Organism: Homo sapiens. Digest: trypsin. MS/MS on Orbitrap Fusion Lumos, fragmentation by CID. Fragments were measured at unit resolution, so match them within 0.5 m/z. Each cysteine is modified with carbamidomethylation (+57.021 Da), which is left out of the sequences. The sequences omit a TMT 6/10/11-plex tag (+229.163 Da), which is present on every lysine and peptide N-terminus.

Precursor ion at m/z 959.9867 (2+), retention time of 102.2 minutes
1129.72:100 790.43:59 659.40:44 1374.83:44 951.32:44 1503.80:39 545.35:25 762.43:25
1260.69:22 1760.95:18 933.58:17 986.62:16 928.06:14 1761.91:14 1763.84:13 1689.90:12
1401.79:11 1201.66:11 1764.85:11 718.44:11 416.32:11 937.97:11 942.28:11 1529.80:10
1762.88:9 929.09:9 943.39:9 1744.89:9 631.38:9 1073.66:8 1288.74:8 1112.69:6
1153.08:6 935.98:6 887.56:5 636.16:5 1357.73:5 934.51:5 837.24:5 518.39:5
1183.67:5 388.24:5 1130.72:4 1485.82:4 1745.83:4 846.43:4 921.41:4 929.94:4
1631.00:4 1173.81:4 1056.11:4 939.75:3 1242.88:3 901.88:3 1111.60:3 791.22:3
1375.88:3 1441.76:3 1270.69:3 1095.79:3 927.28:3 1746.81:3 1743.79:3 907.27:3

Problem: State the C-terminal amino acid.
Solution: It is arginine (R).

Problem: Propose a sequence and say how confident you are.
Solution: WENMPVSQSLQTNR, probability 99%

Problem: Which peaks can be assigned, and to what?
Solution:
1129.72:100[y10] 790.43:59[b4] 659.40:44[b3] 1374.83:44[y12] 951.32:44[precursor-18^2] 1503.80:39[y13] 545.35:25[b2] 762.43:25[a4]
1260.69:22[y11] 1760.95:18[n/a] 933.58:17[y8] 986.62:16[b6] 928.06:14[n/a] 1761.91:14[n/a] 1763.84:13[n/a] 1689.90:12[n/a]
1401.79:11[b10] 1201.66:11[b8] 1764.85:11[n/a] 718.44:11[y6] 416.32:11[b1] 937.97:11[n/a] 942.28:11[n/a] 1529.80:10[b11]
1762.88:9[n/a] 929.09:9[n/a] 943.39:9[n/a] 1744.89:9[b13] 631.38:9[y5 or a3] 1073.66:8[b7] 1288.74:8[b9] 1112.69:6[y10-17]
1153.08:6[n/a] 935.98:6[n/a] 887.56:5[b5] 636.16:5[n/a] 1357.73:5[y12-17] 934.51:5[y8 isotope] 837.24:5[n/a] 518.39:5[y4]
1183.67:5[b8-18] 388.24:5[a1] 1130.72:4[y10 isotope] 1485.82:4[y13-18] 1745.83:4[b13 isotope] 846.43:4[y7] 921.41:4[n/a] 929.94:4[n/a]
1631.00:4[b12] 1173.81:4[n/a] 1056.11:4[n/a] 939.75:3[n/a] 1242.88:3[n/a] 901.88:3[n/a] 1111.60:3[y10-18] 791.22:3[n/a]
1375.88:3[y12 isotope] 1441.76:3[n/a] 1270.69:3[b9-18] 1095.79:3[n/a] 927.28:3[n/a] 1746.81:3[n/a] 1743.79:3[n/a] 907.27:3[n/a]

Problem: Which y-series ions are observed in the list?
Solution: y4, y6, y7, y8, y10, y11, y12 and y13.

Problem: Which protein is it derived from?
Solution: Vacuolar protein-sorting-associated protein 36 (VPS36, Q86VN1), residues 131 to 144.

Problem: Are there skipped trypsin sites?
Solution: No site was missed.

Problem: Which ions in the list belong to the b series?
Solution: b1, b2, b3, b4, b5, b6, b7, b8, b9, b10, b11, b12 and b13.